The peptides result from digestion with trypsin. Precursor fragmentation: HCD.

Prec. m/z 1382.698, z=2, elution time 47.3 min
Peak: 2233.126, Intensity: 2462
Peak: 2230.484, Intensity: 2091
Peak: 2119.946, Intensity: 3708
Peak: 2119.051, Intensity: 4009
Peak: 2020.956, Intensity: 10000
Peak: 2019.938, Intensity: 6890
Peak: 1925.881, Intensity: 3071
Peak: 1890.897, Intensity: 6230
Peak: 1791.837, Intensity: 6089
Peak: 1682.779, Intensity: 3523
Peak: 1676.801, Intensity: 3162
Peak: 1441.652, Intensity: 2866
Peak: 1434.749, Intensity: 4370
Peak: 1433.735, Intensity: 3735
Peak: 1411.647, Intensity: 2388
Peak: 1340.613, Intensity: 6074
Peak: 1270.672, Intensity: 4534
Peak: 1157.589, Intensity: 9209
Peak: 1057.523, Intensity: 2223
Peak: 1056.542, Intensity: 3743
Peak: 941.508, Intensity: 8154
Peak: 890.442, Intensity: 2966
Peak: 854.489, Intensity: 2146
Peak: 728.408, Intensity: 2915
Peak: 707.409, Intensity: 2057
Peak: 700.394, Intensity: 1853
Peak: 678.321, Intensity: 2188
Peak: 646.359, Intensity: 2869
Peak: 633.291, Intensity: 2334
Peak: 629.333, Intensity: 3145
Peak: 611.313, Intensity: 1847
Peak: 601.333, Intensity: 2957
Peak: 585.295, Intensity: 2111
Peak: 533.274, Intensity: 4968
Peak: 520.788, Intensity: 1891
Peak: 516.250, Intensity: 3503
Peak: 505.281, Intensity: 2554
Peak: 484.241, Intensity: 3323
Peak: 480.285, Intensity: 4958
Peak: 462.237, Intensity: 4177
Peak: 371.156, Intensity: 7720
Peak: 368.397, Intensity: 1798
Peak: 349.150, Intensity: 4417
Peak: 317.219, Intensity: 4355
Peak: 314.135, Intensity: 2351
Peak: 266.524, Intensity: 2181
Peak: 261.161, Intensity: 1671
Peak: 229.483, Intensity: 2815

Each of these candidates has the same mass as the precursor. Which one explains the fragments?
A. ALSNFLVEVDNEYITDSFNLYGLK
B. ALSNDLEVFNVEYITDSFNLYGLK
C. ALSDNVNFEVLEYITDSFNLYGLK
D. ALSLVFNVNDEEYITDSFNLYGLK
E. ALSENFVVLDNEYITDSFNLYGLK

Option A, ALSNFLVEVDNEYITDSFNLYGLK. Matching the b and y ions to the spectrum gives 16 for A, 9 for B, 9 for C, 10 for D and 11 for E.

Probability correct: 99%
Annotation:
261.161	FL internal
317.219	y3
349.150	SNF internal
462.237	LSNF internal
480.285	y4
505.281	a5
516.250	b5-NH3
533.274	b5
629.333	b6-NH3
646.359	b6
707.409	y6
728.408	b7-NH3
854.489	y7
941.508	y8
1056.542	y9
1157.589	y10
1270.672	y11
1433.735	y12
1434.749	y12 iso1
1676.801	y14
1791.837	y15
1890.897	y16
2019.938	y17
2020.956	y17 iso1
2119.051	y18